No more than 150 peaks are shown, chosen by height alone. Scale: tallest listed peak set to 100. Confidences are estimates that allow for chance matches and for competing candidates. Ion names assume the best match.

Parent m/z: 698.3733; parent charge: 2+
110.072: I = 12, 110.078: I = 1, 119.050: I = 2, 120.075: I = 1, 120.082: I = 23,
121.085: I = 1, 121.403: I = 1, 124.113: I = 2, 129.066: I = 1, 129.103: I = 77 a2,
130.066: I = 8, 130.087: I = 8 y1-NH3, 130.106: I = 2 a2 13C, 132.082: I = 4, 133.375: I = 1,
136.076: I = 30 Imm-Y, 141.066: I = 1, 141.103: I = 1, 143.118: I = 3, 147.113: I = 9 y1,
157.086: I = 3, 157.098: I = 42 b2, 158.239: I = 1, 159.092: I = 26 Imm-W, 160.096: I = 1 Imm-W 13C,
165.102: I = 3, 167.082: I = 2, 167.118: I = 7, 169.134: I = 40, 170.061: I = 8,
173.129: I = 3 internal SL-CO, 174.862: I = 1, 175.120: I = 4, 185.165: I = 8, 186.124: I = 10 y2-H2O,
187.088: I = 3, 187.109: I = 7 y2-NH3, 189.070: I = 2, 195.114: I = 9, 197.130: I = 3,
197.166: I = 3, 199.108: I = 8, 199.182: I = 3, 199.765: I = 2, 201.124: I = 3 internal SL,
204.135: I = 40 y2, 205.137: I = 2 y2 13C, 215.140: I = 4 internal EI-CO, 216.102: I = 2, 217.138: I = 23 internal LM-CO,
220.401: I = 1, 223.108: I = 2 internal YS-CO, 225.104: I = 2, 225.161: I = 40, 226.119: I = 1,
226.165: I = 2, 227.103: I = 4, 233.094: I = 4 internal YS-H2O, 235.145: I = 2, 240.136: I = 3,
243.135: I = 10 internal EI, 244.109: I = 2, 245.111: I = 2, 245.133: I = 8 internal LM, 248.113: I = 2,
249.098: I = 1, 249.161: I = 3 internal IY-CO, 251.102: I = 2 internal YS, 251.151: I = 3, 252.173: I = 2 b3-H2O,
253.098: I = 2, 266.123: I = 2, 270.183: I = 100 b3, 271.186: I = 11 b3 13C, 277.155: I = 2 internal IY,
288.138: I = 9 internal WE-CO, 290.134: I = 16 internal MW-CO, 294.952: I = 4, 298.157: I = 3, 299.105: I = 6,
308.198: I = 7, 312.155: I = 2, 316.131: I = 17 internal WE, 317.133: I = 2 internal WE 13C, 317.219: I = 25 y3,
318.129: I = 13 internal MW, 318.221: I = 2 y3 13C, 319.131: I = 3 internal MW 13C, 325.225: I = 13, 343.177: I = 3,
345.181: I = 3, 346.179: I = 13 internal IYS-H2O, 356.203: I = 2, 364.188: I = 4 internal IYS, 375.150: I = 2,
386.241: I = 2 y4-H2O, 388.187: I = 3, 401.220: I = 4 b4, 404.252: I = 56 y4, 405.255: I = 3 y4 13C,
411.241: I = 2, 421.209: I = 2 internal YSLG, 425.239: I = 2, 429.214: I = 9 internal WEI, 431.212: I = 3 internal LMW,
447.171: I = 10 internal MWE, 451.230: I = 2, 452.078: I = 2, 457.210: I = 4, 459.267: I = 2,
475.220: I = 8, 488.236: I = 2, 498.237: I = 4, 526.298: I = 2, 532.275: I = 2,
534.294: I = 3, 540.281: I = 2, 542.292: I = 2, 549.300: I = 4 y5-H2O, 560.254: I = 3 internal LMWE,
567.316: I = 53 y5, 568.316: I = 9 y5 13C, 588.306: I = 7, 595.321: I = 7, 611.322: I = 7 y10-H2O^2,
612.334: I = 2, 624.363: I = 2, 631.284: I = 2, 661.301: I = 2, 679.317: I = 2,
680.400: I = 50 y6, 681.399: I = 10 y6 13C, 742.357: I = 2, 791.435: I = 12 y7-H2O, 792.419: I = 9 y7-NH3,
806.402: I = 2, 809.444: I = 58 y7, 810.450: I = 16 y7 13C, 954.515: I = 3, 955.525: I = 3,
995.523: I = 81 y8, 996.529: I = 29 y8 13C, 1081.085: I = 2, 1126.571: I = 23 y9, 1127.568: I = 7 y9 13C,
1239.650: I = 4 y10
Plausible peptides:
  GVLMWEIYSLGK	confident
PTMs: none
Theoretical neutral mass: 1394.7268 Da
Precursor mass error: +3.8 ppm
Share of listed intensity explained: 73%
Bonds covered: 10 of 11

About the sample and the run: Sample source (organism): Homo sapiens. Fragmentation | HCD.